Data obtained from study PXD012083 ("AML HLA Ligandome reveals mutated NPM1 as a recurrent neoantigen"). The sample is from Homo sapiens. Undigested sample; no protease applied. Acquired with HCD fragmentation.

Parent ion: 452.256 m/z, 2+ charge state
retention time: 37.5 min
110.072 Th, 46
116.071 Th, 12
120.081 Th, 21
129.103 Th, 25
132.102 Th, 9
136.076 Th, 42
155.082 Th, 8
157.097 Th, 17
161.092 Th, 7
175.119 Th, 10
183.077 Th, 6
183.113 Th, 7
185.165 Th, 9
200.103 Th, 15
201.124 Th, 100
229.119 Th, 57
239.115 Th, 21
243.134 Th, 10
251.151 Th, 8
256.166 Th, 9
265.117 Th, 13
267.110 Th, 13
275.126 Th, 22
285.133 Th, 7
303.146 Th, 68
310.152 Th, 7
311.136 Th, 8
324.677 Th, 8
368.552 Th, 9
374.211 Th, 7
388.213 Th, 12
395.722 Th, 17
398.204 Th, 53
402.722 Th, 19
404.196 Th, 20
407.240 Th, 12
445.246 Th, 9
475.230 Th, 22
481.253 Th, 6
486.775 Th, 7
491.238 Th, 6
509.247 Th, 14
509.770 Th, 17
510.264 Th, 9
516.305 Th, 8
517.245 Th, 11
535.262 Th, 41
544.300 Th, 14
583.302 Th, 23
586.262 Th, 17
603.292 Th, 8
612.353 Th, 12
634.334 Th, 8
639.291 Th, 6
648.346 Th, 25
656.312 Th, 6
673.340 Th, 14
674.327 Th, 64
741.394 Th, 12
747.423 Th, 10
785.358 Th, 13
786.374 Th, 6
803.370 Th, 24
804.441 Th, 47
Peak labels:
y1+: 132.10
y3+: 398.20
y4+: 535.26
y5+: 648.35
y5++: 324.68
y6+: 747.42
y6++: 374.21
y7+: 804.44
y7++: 402.72
b2+: 157.10
b3+: 256.17
y2-H2O+: 243.13
a2+: 129.10
int IHH: 388.21
int GVIH: 407.24
H immonium: 110.07
First choice: VGVIHHEL
Conf.: 99%
Mods: none | Molecular formula: C41H66N12O11 | Source protein: Mediator of RNA polymerase II transcription subunit 13-like (MED13L, Q71F56) | Position in protein: 95-102